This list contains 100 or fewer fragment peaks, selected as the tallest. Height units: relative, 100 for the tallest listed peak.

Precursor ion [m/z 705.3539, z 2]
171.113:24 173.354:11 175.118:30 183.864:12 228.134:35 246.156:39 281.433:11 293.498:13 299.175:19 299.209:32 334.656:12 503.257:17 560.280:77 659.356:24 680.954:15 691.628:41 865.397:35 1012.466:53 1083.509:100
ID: VAGVAFTGSTD[Carbamidomethyl]TAR
How sure: favoured
Other candidates: n/a
Precursor neutral mass: 1408.693 Da
Peak annotations:
1083.509 → y10
1012.466 → y9
246.156 → y2
228.134 → b3
865.397 → y8
175.118 → y1
171.113 → b2

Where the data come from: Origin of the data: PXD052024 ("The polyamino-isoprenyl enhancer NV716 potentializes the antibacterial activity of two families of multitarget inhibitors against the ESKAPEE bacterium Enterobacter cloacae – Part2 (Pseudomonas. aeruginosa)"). The sample material stems from Pseudomonas aeruginosa BWHPSA046. Sample details: strain: PAO1; material: total cell lysate; extract: streptavidin enrichment of desthiobiotin-clicked proteins. Enzymatic digestion was performed using trypsin. The mass spectrometer was Q Exactive Plus. Peaks come from MaxQuant's processed lists, in which most multiply charged fragments are given as 1+.